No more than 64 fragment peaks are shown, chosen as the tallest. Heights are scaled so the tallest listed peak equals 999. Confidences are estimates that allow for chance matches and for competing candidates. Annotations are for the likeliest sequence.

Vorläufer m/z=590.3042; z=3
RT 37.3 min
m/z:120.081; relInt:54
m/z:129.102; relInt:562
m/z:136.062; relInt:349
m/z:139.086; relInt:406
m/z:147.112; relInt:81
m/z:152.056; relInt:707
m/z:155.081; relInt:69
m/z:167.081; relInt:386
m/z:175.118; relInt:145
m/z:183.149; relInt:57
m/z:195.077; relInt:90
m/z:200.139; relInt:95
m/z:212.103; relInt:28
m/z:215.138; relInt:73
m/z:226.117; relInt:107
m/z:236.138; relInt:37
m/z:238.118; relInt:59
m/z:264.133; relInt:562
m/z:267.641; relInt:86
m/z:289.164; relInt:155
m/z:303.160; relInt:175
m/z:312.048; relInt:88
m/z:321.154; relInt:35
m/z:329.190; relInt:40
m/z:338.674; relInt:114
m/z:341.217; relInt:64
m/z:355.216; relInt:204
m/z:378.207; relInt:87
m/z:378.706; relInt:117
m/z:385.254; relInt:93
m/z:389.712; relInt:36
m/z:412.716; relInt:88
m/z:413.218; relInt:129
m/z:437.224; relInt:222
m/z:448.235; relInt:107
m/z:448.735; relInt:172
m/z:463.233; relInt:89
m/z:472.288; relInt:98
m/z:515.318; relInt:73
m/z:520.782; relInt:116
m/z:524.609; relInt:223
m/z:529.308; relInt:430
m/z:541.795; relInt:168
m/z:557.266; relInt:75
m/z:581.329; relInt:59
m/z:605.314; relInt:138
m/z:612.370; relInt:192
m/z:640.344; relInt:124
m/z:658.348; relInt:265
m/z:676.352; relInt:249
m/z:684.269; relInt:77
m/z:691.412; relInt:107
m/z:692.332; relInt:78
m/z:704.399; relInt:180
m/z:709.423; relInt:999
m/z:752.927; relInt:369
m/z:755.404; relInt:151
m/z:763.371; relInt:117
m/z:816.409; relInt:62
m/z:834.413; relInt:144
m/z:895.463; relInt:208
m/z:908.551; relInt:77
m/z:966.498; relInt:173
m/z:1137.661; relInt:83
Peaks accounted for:
| m/z | ion |
|---|---|
| 147.112 | y1+ |
| 515.318 | y5+ |
| 612.370 | y6+ |
| 709.423 | y7+ |
| 355.216 | y7++ |
| 908.551 | y9+ |
| 1137.661 | y12+ |
| 704.399 | y16++ |
| 752.927 | y17++ |
| 129.102 | y1-H2O+ |
| 200.139 | y2-H2O+ |
| 691.412 | y7-H2O+ |
| 167.081 | b2-H3PO4+ |
| 264.133 | b3-H3PO4+ |
| 321.154 | b4-H3PO4+ |
| 463.233 | b6-H3PO4+ |
| 692.332 | b9-H3PO4+ |
| 763.371 | b10-H3PO4+ |
| 834.413 | b11-H3PO4+ |
| 226.117 | internal PGA |
Call: S[Phospho]PPGAAASAAAKPPPLSAK
Assignment confidence: 99%
Close rivals: none
Mods: phosphorylation on S1; Theoretical neutral mass: 1767.8921 Da; Error: -0.7 ppm; Intensity explained: 41%; Cleavages seen: 8 of 18; Observed mass: 1767.891 Da

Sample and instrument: Sample organism: Homo sapiens. Sample conditions: material: cancer cell line. The peptides come from proteins digested with trypsin. Tandem mass spectra were obtained on Q Exactive Plus.